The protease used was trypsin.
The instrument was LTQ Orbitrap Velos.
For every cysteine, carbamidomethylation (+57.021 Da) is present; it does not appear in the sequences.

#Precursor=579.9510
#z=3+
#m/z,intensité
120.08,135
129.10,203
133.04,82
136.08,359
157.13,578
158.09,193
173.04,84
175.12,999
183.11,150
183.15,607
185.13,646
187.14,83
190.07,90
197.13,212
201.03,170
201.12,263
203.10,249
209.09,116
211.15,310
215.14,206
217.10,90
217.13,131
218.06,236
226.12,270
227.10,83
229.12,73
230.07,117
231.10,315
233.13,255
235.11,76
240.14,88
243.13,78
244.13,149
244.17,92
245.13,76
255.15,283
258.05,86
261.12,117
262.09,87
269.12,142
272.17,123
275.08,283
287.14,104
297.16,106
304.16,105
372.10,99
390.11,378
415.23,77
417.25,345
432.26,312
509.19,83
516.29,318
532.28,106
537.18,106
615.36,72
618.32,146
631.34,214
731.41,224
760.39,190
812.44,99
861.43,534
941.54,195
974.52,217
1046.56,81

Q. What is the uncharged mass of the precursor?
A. That works out to 1736.831 Da: (m/z − 1.00728) × 3.

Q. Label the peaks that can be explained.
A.
mz,ion
175.12,y1 +R
304.16,y2 +E
432.26,y3 +K
618.32,y5 +AD
731.41,y6 +I
941.54,y8 +PI
218.06,b2 +CG
275.08,b3 +G
390.11,b4 +D
537.18,b5 +F
158.09,y1-NH3
287.14,y2-NH3
415.23,y3-NH3
372.10,b4-H2O
133.04,a1
190.07,a2
120.08,immonium F
136.08,immonium Y

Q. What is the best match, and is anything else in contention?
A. CGGDFPYPIIADKER
How sure: 0.99

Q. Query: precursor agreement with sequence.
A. Theory gives m/z 579.9470; the error is then +6.9 ppm.

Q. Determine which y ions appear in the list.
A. y1, y2, y3, y5, y6 and y8.

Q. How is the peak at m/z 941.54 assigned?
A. At m/z 941.54: y8, corresponding to the last 8 residues (PIIADKER), charge 1+.